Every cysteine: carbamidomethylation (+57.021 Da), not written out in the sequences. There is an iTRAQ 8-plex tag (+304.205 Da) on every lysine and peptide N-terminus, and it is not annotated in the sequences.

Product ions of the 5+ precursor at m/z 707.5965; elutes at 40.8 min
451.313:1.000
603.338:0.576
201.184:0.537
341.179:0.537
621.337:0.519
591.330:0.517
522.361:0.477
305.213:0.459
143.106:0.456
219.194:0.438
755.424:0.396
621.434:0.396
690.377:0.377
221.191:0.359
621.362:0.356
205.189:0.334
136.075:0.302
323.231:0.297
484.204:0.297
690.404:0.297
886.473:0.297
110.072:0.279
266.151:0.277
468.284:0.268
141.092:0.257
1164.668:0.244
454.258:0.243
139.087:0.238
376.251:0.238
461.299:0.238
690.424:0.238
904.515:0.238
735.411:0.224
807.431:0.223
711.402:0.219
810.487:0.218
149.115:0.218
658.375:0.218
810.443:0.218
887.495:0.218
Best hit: ATGSPVSIFVYDVKPGAEEQTQVAK, 0.90
PTMs: only the fixed ones | Calculated mass: 3532.9545 Da | Error: -2.4 ppm | Explained intensity: 28% | Cleavages seen: 7 of 24 | Protein: N-terminal kinase-like protein (SCYL1, A0ABI8AK62) | Precursor neutral mass: 3532.946 Da
Assigned peaks:
136.075,Imm-Y
376.251,b1+
451.313,y1+
522.361,y2+
603.338,b4-H2O+
621.362,b4+
621.434,y3+
904.515,b7+
1164.668,b9+

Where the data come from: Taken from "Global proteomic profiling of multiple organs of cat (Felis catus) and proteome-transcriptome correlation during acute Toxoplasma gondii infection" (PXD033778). Organism of origin: Felis catus. Recorded for this sample: time: 7 days post-infection. Enzymatic digestion was performed using trypsin. Instrument | TripleTOF 5600.